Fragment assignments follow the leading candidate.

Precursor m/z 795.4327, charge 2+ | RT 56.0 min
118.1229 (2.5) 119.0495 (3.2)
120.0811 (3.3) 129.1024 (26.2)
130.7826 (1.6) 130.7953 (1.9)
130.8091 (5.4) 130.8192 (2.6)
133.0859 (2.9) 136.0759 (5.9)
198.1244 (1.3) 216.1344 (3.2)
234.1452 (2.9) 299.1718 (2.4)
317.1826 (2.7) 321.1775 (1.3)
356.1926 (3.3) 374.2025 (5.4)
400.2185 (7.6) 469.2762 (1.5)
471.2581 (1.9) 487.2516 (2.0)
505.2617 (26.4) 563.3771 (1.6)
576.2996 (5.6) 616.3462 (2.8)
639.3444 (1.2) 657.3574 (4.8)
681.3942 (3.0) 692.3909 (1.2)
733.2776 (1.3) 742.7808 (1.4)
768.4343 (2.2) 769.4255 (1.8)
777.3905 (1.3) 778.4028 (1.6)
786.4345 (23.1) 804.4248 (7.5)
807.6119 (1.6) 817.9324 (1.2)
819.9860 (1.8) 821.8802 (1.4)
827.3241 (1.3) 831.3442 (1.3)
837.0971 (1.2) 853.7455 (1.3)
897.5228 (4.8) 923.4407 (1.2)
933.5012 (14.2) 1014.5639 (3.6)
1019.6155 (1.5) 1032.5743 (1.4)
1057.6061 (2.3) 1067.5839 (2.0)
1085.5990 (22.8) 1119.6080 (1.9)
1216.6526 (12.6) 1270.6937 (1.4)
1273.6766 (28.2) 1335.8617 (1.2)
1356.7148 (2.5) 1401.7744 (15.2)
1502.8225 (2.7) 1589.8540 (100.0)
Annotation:
immonium F	120.0811
y2-H2O	216.1344
y2	234.1452
b3-H2O	299.1718
b3	317.1826
y3	321.1775
b4-H2O	356.1926
b4	374.2025
internal PSSK	400.2185
b5	471.2581
y5-H2O	487.2516
y5	505.2617
y6	576.2996
b7-H2O	639.3444
b7	657.3574
y14-H2O++	692.3909
y8	786.4345
b8	804.4248
y9	933.5012
b10	1014.5639
y10	1032.5743
a11	1057.6061
b11-H2O	1067.5839
b11	1085.5990
y11	1119.6080
y12	1216.6526
y13	1273.6766
b14	1356.7148
y14	1401.7744
y15	1502.8225
precursor	1589.8540
Suggested sequence: STKGPSVFPLAPSSKS
Estimated probability: 0.99
Other possibilities: none in contention
PTMs: none
Chemical formula: C71H116N18O23
Calculated mass: 1588.8461 Da
Mass error: +3.0 ppm
Bond coverage: 12 of 15
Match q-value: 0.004
Neutral mass: 1588.851 Da
Order taken from the database: P9-L10, P12-S13, K15-S16

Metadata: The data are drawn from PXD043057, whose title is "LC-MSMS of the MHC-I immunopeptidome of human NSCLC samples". Species of origin: Homo sapiens. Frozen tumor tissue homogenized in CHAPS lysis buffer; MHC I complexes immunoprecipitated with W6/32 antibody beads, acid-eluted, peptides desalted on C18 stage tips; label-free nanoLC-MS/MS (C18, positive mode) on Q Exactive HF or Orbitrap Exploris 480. Sample details: material: lung tumor tissue; clinical group: non-small cell lung carcinoma; extract: MHC class I immunoprecipitation (W6/32), eluted peptides. The peptides went into the measurement without being digested by a protease.